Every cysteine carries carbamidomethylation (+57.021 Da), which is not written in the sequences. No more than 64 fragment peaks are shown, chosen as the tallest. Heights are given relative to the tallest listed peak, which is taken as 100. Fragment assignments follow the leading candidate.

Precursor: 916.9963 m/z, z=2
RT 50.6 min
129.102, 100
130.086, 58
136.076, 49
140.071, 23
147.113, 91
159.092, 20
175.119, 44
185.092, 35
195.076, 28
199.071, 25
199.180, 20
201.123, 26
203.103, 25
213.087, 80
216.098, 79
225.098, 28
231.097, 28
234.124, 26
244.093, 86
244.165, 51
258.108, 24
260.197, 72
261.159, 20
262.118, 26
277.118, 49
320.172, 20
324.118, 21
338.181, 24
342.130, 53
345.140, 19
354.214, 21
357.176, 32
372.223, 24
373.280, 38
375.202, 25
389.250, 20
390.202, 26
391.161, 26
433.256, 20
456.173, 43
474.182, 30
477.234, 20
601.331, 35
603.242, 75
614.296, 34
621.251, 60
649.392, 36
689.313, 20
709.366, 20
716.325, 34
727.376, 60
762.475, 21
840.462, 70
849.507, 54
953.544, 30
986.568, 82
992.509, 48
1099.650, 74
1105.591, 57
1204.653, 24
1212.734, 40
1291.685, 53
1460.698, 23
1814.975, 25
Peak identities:
- y(1), 147.11
- y(2), 260.20
- y(3), 373.28
- y(5), 649.39
- y(6), 762.48
- y(7), 849.51
- y(8), 986.57
- y(9), 1099.65
- y(10), 1212.73
- b(2), 231.10
- b(4), 474.18
- b(5), 621.25
- b(12), 1460.70
- y(1)-H2O, 129.10
- y(1)-NH3, 130.09
- b(2)-H2O, 213.09
- b(3)-H2O, 342.13
- b(4)-H2O, 456.17
- b(5)-H2O, 603.24
- b(6)-H2O, 716.33
- a(2), 203.10
- internal IHS-H2O, 320.17
- internal IHS, 338.18
- internal TEN, 345.14
- internal NFI, 375.20
- internal IFE, 390.20
- internal ENF, 391.16
- internal SIFE, 477.23
Interpretation: ETENFIIHSIFELLK [firm, 99%]
Formula: C86H133N19O25
Precursor error: +3.3 ppm
Matched intensity: 50%
Cleavages seen: 11 of 14

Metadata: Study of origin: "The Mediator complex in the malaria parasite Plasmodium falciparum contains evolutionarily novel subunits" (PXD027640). The biological source of the sample is Plasmodium falciparum 3D7. Sample conditions: strain: 3D7; genotype: PfMed31 HA-tagged; treatment: bait: PfMed31-HA. Enzyme: trypsin. Instrument of acquisition: Q Exactive.